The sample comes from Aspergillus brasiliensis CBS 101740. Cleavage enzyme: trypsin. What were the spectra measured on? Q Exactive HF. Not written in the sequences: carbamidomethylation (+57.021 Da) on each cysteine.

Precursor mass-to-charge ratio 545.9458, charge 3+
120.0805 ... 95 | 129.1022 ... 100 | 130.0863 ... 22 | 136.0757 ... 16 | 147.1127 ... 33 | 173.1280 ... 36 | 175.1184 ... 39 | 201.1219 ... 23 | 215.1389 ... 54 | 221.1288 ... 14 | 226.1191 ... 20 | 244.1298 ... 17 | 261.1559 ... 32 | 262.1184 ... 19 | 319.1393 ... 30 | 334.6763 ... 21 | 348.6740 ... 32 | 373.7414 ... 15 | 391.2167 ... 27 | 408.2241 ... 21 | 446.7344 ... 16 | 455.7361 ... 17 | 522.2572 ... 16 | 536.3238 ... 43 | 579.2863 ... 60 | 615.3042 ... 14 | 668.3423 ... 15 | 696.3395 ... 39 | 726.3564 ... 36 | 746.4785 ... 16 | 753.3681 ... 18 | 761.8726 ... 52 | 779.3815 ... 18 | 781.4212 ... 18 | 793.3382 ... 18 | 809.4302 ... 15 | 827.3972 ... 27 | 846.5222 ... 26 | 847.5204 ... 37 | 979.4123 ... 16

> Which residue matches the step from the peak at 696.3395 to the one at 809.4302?
Gap: 113.0907 | Match: leucine or isoleucine (L/I) | Residue mass: 113.0841

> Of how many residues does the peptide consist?
Residue count: 14.

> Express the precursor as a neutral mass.
That works out to 1634.816 Da: (m/z − 1.00728) × 3.

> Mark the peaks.
| m/z | ion |
|---|---|
| 147.1127 | y1+ +K |
| 261.1559 | y2+ +N |
| 408.2241 | y3+ +F |
| 579.2863 | y5+ +GN |
| 726.3564 | y6+ +F |
| 827.3972 | y7+ +T |
| 761.8726 | y13++ |
| 201.1219 | b2+ +IS |
| 696.3395 | b6+ |
| 348.6740 | b6++ |
| 809.4302 | b7+ +L |
| 455.7361 | b8++ +T |
| 129.1022 | y1-H2O+ |
| 130.0863 | y1-NH3+ |
| 244.1298 | y2-NH3+ |
| 753.3681 | y13-NH3++ |
| 446.7344 | b8-H2O++ |
| 173.1280 | a2+ |
| 668.3423 | a6+ |
| 215.1389 | int. LT |
| 262.1184 | int. NF |
| 319.1393 | int. FGN |
| 120.0805 | immonium F |

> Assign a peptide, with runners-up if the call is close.
ISHRDSLTFGNFNK 99%

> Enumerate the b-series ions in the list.
b2, b6, b7 and b8.

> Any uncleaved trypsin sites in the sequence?
The chain stayed uncut after R4, which makes 1.

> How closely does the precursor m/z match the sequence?
A theoretical m/z of 545.9461 puts the error at -0.6 ppm.